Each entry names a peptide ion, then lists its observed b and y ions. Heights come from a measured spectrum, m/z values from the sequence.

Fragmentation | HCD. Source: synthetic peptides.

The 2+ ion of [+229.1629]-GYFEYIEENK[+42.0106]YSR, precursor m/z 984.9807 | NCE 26
175.119 <53> "y1"
262.151 <21> "y2"
287.192 <65> "b1"
425.214 <16> "y3"
450.255 <100> "b2"
595.320 <11> "y4"
597.323 <59> "b3"
709.363 <66> "y5"
726.366 <98> "b4"
772.877 <17> "b10^2+"
838.405 <49> "y6"
889.429 <52> "b5"
967.448 <47> "y7"
1002.513 <35> "b6"
1080.532 <24> "y8"
1131.556 <36> "b7"
1243.595 <27> "y9"
1260.599 <22> "b8"
1374.641 <17> "b9"
1519.706 <9> "y11"

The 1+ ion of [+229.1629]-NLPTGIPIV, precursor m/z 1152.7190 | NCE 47
231.170 <2> "y2"
328.223 <1> "y3"
344.213 <100> "b1"
457.297 <24> "b2"
554.350 <3> "b3"
655.398 <5> "b4"
712.419 <3> "b5"

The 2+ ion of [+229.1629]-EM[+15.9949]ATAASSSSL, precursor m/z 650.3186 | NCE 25
132.102 <15> "y1"
219.134 <100> "y2"
306.166 <24> "y3"
393.198 <26> "y4"
480.230 <69> "y5"
577.285 <20> "b3"
678.333 <24> "b4"
749.370 <49> "b5"
820.407 <67> "b6"
907.439 <30> "b7"
994.471 <17> "b8"